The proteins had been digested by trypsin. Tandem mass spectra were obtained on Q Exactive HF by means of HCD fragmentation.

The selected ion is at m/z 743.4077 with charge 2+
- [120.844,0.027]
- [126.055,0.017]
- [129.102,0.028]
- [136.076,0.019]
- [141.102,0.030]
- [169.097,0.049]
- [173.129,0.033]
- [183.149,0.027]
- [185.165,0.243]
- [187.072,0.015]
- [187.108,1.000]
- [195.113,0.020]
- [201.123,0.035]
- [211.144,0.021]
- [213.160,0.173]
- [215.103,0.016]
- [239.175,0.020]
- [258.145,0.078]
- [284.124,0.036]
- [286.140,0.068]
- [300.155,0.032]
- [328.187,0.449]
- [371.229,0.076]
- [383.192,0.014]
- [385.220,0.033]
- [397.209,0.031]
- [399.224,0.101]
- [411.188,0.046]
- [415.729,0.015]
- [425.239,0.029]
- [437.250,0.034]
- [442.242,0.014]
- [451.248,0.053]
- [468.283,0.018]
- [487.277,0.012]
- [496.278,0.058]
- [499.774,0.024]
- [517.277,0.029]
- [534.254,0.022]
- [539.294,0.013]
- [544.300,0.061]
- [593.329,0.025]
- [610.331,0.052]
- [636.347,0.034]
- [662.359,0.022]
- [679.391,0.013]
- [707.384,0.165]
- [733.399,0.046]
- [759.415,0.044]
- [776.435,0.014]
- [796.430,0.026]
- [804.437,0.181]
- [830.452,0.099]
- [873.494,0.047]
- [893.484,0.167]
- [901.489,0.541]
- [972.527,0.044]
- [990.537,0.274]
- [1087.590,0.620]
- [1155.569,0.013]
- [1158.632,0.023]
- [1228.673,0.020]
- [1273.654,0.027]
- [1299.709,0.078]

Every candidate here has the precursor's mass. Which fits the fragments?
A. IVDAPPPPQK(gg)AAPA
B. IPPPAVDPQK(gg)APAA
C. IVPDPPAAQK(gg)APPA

IVDAPPPPQK(gg)AAPA, labeled A.

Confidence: firm
Interpreted peaks: {"169.097": "y(2)-H2O+", "185.165": "a(2)+", "187.072": "int(DA)", "187.108": "y(2)+", "195.113": "int(PP)", "213.160": "b(2)+", "215.103": "int(VD)", "258.145": "y(3)+", "284.124": "int(DAP)", "286.140": "int(VDA)", "328.187": "b(3)+", "371.229": "a(4)+", "383.192": "int(VDAP)", "385.220": "int(K(gg)AA)", "399.224": "b(4)+", "442.242": "int(QK(gg)A)", "468.283": "a(5)+", "496.278": "b(5)+", "517.277": "int(PPPPQ)", "539.294": "int(PQK(gg)A)", "544.300": "y(10)++", "593.329": "b(6)+", "610.331": "int(PQK(gg)AA)", "636.347": "int(PPQK(gg)A)", "662.359": "int(PPPQK(gg))", "707.384": "int(PPQK(gg)AA)", "733.399": "int(PPPQK(gg)A)", "759.415": "int(PPPPQK(gg))", "796.430": "y(7)+", "893.484": "y(8)+", "990.537": "y(9)+", "1087.590": "y(10)+", "1158.632": "y(11)+", "1228.673": "b(11)+", "1273.654": "y(12)+", "1299.709": "b(12)+"}